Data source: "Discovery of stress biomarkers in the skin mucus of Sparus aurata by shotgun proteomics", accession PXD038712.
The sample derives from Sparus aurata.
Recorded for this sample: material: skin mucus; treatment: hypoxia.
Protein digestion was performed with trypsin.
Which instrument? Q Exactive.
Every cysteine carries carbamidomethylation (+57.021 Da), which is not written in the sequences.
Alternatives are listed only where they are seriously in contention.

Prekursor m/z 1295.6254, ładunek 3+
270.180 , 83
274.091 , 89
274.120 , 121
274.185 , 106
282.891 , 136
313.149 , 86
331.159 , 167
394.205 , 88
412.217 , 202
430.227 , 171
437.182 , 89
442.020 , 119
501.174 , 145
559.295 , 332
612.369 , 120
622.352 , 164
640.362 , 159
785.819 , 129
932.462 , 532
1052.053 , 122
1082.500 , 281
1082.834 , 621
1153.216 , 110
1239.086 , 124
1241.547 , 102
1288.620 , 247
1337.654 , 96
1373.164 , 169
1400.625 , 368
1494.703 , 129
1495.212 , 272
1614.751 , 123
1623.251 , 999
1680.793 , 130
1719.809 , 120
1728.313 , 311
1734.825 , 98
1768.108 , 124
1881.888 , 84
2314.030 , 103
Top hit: VTTGAPIPCGADAVVQVEDTELLRESEDGTEELEVR - uncertain, 60%
Precursor neutral mass: 3883.854 Da
Peaks accounted for: y2 274.185; y8 932.462; y23^2 1337.654; y24^2 1373.164; y27^2 1494.703; y29^2 1623.251; y31^2 1728.313; b5 430.227; b7 640.362; y31-NH3^2 1719.809; b5-H2O 412.217; b7-H2O 622.352; a7 612.369; internal-AVV 270.180; internal-TTGA 331.159; internal-PCGAD 501.174; y27^2+i 1495.212